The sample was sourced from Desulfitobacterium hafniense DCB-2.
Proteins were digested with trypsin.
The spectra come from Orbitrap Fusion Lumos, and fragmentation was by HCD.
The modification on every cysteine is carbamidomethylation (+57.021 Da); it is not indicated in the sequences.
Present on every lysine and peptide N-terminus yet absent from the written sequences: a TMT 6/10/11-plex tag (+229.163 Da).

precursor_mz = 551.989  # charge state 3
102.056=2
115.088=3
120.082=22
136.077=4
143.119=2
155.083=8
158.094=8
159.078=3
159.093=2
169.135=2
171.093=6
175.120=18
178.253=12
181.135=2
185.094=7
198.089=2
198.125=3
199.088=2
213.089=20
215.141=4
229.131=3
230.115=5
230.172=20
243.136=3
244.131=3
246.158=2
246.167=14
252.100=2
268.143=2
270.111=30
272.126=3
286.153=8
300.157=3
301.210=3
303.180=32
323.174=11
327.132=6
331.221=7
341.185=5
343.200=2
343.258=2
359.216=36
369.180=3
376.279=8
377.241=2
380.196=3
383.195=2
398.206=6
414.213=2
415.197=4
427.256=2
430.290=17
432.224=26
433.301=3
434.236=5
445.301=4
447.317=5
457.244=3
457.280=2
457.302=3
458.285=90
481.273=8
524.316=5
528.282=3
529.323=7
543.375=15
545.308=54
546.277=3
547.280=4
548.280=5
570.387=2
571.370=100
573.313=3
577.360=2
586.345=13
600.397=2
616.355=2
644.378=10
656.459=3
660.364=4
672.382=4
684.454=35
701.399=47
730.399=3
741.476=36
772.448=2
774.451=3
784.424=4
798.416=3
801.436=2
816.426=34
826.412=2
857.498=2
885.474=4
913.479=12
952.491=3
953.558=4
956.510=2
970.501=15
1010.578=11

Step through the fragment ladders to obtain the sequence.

Precursor neutral mass is 1652.945 Da (m/z 551.989, charge state 3+).

y series, C-terminal residue first, counted from water plus a proton (19.018):
y1 175.120: +156.102 = R
y2 246.158: +71.038 = A
y3 303.180: +57.022 = G
y4 432.224: +129.044 = E
y5 545.308: +113.084 = L/I
y6 644.378: +99.070 = V
y7 701.399: +57.021 = G
y8 816.426: +115.027 = D
y9 913.479: +97.053 = P
y10 970.501: +57.022 = G
From the last y ion to the intact peptide (MH+): 683.45 = an open gap

Reading from the N-terminal end, the b series starts at a proton (1.007):
b1 359.216: +358.209 = E with the terminal +229.16
b2 458.285: +99.069 = V
b3 571.370: +113.085 = L/I
b4 684.454: +113.084 = L/I
b5 741.476: +57.022 = G
b7 953.558: +212.082 = a gap consistent with D + P
b8 1010.578: +57.020 = G

The peptide matched here is EVILGPDGVLEGAR; its mass is calculated as 1652.930 Da. The masses do not tell L from I, so that choice is not read from the ladders.

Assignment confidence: very strong
Peak assignments: b_3 (571.37) | b_2 (458.29) | y_5 (545.31) | y_7 (701.40) | b_5 (741.48) | b_1 (359.22) | b_4 (684.45) | y_8 (816.43) | y_3 (303.18) | internal-GPD (270.11) | y_4 (432.22) | tag ion (230.17) | internal-PD (213.09) | y_1 (175.12) | a_2 (430.29) | a_3 (543.38) | y_10 (970.50) | y_9 (913.48) | b_8 (1010.58) | y_6 (644.38) | y_3-NH3 (286.15) | internal-GP (155.08) | y_1-NH3 (158.09) | internal-PD-CO (185.09) | a_1 (331.22) | internal-GPDG (327.13) | internal-LE-CO (215.14) | b_7 (953.56) | y_4-NH3 (415.20) | y_5-NH3 (528.28) | a_4 (656.46) | internal-DGV (272.13) | internal-LEG (300.16) | y_8-H2O (798.42) | y_10-H2O (952.49) | internal-PDGV (369.18) | y_9++ (457.24) | y_2-NH3 (229.13) | internal-LE (243.14) | y_4-H2O (414.21) | E immonium (102.06) | internal-LGPD (383.20) | y_2 (246.16)